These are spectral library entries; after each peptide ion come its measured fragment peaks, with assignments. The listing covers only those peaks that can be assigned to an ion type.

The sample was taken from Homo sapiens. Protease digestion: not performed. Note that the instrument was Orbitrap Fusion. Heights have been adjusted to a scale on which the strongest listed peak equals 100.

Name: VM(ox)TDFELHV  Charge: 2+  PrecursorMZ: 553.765
84.045 1 E-H2O immonium
86.097 10 L/I immonium
110.072 7 H immonium
120.082 4 F immonium
247.113 3 b2
255.147 6 y2
368.231 2 y3
521.767 2 parent-CH4SO 2+
644.348 2 y5
759.372 4 y6
860.422 14 y7
943.460 1 y8-CH4SO
989.447 4 b8
1007.452 2 y8
1106.531 100 parent
How sure: firm

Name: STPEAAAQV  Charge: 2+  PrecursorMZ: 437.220
84.045 38 E-H2O immonium
101.071 17 Q immonium
118.086 48 y1
161.092 32 a2
189.087 39 b2
214.119 3 int. AAA
228.134 11 y2-H2O
229.118 25 y2-NH3
246.145 7 y2
271.141 3 int. AAQ
298.140 65 int. PEA
300.156 7 y3-NH3
317.182 15 y3
369.177 38 int. PEAA
371.193 3 y4-NH3
388.220 3 y4
428.216 3 parent-H2O 2+
440.214 28 int. PEAAA
468.209 7 b5-H2O
486.220 8 b5
539.247 19 b6-H2O
557.257 29 b6
568.273 59 int. PEAAAQ
610.283 12 b7-H2O
628.295 12 b7
668.326 5 y7-NH3
685.351 100 y7
738.342 6 b8-H2O
756.351 24 b8
How sure: firm

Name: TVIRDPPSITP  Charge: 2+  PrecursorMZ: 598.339
86.096 5 L/I immonium
116.070 21 y1
173.128 5 a2
187.144 2 int. IT-CO
199.107 1 y2-H2O
201.123 3 b2
215.140 1 int. IT
217.118 14 y2
470.308 3 b4
481.276 2 b9-H2O 2+
585.337 16 b5
611.339 1 y6
682.389 2 b6
838.477 3 a8
848.464 11 b8-H2O
866.473 14 b8
951.564 14 a9
979.559 38 b9
995.554 3 y9
1052.611 6 a10
1062.598 8 b10-H2O
1080.607 100 b10
1195.670 34 parent
How sure: firm

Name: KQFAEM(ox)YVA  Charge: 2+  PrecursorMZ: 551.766
84.045 9 E-H2O immonium
84.081 26 K-NH3 immonium
90.055 5 y1
101.071 5 Q immonium
102.056 8 E immonium
120.081 7 F immonium
136.077 100 Y immonium
189.125 21 y2
239.151 6 b2-H2O
240.135 8 b2-NH3
257.162 6 b2
376.179 5 b6 2+
404.232 7 b3
457.712 8 b7 2+
475.270 14 b4
499.230 7 y4
507.245 10 b8 2+
604.314 34 b5
687.349 7 b6-CH4SO
751.350 27 b6
850.416 9 b7-CH4SO
914.416 25 b7
How sure: firm

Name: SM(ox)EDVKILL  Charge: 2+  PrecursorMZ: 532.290
84.081 4 K-NH3 immonium
86.096 15 L/I immonium
132.102 4 y1
171.077 2 b2-CH4SO
227.176 1 y2-H2O
235.075 5 b2
245.186 3 y2
364.118 1 b3
415.144 2 b4-CH4SO
479.144 3 b4
488.773 1 y8 2+
500.292 3 parent-CH4SO 2+
578.213 3 b5
585.435 1 y5
700.462 1 y6
706.311 2 b6
819.392 11 b7
829.500 8 y7
904.483 4 a8
932.474 16 b8
1063.572 100 parent
How sure: firm